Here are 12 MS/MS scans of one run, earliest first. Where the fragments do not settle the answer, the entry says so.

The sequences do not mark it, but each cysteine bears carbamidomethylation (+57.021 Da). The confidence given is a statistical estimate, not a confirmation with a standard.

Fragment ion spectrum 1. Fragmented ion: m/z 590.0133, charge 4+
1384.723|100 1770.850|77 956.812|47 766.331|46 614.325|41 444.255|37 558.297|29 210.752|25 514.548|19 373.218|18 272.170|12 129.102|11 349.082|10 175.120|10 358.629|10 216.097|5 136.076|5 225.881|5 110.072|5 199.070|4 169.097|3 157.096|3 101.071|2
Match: SQSTHGHIFNM[+15.9949]DGAGADGNATPR (prob. 90%)
Elemental formula: C95H145N33O36S; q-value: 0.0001
Identified fragments: 444.255 = y4; 558.297 = y5; 373.218 = y3; 272.170 = y2; 175.120 = y1; 216.097 = b2; 110.072 = imm(H); 199.070 = b2-NH3; 101.071 = imm(Q)

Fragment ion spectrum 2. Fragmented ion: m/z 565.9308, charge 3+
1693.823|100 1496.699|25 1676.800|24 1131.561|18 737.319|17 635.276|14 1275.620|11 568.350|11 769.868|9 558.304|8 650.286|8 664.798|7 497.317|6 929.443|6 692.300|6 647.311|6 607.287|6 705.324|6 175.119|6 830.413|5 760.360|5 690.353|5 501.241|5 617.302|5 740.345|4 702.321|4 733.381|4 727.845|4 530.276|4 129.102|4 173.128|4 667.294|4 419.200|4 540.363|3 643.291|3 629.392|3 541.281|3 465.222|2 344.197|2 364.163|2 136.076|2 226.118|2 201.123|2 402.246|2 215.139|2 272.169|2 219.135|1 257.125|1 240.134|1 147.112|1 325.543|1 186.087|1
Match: GRGILAM[+15.9949]DESNATCGK (prob. 90%)
Elemental formula: C66H114N22O26S2; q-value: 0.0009
Identified fragments: 737.319 = y7; 568.350 = b6; 650.286 = y6; 497.317 = b5; 607.287 = b12-H2O++; 830.413 = b8; 129.102 = y1-H2O; 364.163 = y3; 136.076 = b3++; 147.112 = y1

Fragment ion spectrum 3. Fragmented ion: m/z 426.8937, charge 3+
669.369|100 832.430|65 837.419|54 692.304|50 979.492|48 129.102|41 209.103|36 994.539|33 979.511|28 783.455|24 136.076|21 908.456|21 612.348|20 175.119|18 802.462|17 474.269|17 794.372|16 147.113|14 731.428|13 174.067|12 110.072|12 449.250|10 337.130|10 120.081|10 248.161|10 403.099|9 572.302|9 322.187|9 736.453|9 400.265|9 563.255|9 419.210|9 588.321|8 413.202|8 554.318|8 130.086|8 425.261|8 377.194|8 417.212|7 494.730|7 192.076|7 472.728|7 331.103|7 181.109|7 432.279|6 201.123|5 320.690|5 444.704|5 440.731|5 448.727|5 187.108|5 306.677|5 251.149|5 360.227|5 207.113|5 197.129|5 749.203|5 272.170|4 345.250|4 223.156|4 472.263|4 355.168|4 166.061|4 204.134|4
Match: LSVAAGGDKDAFK (prob. 90%)
Elemental formula: C56H91N15O19; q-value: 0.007
Identified fragments: 837.419 = y8; 979.492 = y10; 129.102 = y1-H2O; 908.456 = y9; 147.113 = y1; 120.081 = imm(F); 419.210 = y8++; 130.086 = y1-NH3; 201.123 = b2; 448.727 = b10-H2O++

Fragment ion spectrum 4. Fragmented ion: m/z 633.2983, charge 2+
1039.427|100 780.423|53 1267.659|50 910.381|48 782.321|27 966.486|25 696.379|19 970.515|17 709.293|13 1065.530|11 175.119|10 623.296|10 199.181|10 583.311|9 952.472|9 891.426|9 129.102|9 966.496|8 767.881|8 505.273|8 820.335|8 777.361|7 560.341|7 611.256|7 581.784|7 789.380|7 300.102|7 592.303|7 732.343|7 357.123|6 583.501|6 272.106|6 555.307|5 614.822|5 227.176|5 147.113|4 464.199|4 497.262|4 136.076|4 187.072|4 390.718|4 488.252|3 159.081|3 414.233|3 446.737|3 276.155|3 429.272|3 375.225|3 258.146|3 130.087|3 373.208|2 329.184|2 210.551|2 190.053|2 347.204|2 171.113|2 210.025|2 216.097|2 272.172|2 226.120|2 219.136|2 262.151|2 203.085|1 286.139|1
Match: IIEQGNFCER (prob. 99%)
Elemental formula: C53H84N16O18S; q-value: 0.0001
Identified fragments: 1039.427 = y8; 910.381 = y7; 782.321 = y6; 175.119 = y1; 199.181 = a2; 611.256 = y4; 227.176 = b2; 464.199 = y3

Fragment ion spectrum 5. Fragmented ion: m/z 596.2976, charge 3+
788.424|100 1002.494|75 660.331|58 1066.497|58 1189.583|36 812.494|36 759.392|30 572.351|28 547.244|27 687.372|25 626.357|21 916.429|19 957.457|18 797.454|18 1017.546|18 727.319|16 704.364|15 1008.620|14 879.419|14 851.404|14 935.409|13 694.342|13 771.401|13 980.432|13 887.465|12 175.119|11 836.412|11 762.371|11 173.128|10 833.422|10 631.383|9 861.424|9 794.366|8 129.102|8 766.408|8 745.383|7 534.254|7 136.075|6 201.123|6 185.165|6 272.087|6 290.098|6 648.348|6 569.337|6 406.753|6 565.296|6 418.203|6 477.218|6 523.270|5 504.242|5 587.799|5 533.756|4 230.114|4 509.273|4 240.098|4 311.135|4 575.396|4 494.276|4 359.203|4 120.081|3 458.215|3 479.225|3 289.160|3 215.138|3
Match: STLKPDEEGAVLEENR (prob. 98%)
Elemental formula: C74H123N21O30; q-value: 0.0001
Identified fragments: 660.331 = y5; 759.392 = y6; 547.244 = y4; 957.457 = b9; 771.401 = b7; 887.465 = y8; 175.119 = y1; 418.203 = y3; 479.225 = b9++; 289.160 = y2

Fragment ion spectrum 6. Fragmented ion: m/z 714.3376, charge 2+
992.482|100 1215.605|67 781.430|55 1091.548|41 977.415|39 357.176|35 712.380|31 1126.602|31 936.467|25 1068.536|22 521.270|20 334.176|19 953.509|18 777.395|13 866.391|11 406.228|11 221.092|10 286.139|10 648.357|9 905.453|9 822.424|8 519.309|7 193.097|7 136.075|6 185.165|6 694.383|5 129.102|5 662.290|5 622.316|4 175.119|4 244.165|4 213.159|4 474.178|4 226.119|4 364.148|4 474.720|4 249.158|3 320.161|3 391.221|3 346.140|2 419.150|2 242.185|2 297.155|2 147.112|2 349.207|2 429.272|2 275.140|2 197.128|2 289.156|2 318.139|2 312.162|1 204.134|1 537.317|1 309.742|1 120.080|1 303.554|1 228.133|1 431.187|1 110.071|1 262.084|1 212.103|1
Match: GVYLEDETPGYGK (prob. 90%)
Elemental formula: C64H94N14O23; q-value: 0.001
Identified fragments: 977.415 = y9-H2O; 521.270 = y5; 866.391 = y8; 136.075 = imm(Y); 129.102 = a2; 622.316 = y6; 320.161 = b3; 147.112 = y1; 204.134 = y2
Probably co-isolated: IVFDTAPTGHTLR, 2+, precursor 714.38. Ions: 175.119 = y1; 213.159 = b2; 781.430 = y7; 953.509 = y9; 1068.536 = y10; 1215.605 = y11

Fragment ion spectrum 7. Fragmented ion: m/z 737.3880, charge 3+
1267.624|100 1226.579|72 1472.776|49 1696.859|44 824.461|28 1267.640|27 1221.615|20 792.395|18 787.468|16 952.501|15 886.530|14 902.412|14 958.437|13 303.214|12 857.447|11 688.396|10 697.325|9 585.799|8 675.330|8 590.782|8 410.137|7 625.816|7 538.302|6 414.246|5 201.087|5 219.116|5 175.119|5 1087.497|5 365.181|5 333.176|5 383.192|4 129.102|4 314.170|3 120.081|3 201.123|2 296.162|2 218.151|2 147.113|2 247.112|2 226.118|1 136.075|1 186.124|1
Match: EALSILNTTPHGLSSAEADKR (prob. 90%)
Elemental formula: C93H156N28O34; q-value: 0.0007
Identified fragments: 1696.859 = y16; 824.461 = b8-H2O; 1267.640 = y12; 792.395 = y15++; 303.214 = y2; 585.799 = y11++; 625.816 = y12-NH3++; 201.087 = b2; 175.119 = y1; 383.192 = b4-H2O; 314.170 = b3; 296.162 = b3-H2O

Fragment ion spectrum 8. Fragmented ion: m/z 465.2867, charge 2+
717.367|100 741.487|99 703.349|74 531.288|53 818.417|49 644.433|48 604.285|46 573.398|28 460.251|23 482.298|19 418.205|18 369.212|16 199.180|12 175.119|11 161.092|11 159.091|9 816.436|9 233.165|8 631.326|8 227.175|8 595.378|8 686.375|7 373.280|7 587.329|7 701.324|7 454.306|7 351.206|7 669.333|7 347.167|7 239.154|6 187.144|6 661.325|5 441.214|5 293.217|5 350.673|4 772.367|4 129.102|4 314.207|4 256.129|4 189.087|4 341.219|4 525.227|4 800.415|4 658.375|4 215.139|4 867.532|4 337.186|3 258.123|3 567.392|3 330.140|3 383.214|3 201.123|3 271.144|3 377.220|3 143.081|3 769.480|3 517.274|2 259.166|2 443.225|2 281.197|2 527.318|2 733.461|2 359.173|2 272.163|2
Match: TSPASILLK (prob. 98%)
Elemental formula: C42H76N10O13; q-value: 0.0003
Identified fragments: 741.487 = y7; 644.433 = y6; 573.398 = y5; 482.298 = int PASIL; 369.212 = int PASI; 161.092 = a2; 595.378 = int PASILL; 373.280 = y3; 129.102 = y1-H2O; 314.207 = y6-NH3++; 256.129 = int SPA; 189.087 = b2
Probably co-isolated: ITWAIGDR, 2+, precursor 466.25. Ions: 175.119 = y1; 215.139 = b2; 347.167 = y3; 460.251 = y4; 531.288 = y5; 717.367 = y6; 818.417 = y7

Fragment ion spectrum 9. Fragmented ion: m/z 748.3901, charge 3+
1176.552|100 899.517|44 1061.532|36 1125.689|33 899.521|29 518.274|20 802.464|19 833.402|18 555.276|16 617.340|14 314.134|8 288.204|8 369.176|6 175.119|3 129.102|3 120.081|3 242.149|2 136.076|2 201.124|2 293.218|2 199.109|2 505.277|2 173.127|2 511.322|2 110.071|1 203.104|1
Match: [-17.0265]-QGLVHVSELDDPAPTDVAAVVK (prob. 90%)
Elemental formula: C99H159N25O34; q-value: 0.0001
Identified fragments: 1176.552 = b11; 1061.532 = b10; 899.521 = y9; 518.274 = b5; 802.464 = y8; 833.402 = b8; 555.276 = int PTDVAA; 617.340 = b6; 314.134 = int PTD; 129.102 = y1-H2O; 242.149 = int VAA; 199.109 = int PT; 173.127 = y3++; 110.071 = imm(H)

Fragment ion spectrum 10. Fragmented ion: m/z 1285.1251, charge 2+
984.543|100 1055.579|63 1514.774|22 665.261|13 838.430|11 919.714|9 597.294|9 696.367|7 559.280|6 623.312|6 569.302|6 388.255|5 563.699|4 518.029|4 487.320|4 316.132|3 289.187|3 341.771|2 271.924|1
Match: IAFSGTPMSYADCIAPTGGANVVAAK (prob. 60%)
Identified fragments: 984.543 = y11; 1055.579 = y12; 1514.774 = y16; 665.261 = int PMSYAD; 559.280 = b6-H2O; 388.255 = y4; 487.320 = y5; 316.132 = int PMS; 289.187 = y3

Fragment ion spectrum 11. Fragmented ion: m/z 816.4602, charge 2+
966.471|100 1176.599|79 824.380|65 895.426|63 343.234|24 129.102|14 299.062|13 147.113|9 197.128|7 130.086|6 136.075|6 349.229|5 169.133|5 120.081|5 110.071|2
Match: [-17.0265]-QLYLDAHAAPILPVK (prob. 90%)
Elemental formula: C78H122N18O20; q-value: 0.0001
Identified fragments: 966.471 = b9; 1176.599 = b11; 824.380 = b7; 895.426 = b8; 343.234 = y3; 129.102 = y1-H2O; 147.113 = y1; 197.128 = a2; 130.086 = y1-NH3; 136.075 = imm(Y); 110.071 = imm(H)

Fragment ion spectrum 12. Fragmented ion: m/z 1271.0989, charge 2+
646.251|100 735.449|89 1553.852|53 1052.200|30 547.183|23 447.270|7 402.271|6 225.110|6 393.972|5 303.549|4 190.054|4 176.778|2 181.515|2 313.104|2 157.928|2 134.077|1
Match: [+42.0106]-M[+15.9949]DQNVFALLGDDENADPHVLAAK (prob. 60%)
Identified fragments: 646.251 = b5; 735.449 = y7; 547.183 = b4; 447.270 = int PHVL; 402.271 = y4; 190.054 = b1

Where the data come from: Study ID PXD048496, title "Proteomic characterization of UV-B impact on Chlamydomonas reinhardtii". Organism of origin: Chlamydomonas reinhardtii. Sample conditions: material: cells, membrane-enriched pellet; treatment: control (UV-B blocked); time: 16 h; medium: High Salt Medium. Proteolysis: trypsin. The mass spectrometer used for acquisition was Q Exactive HF.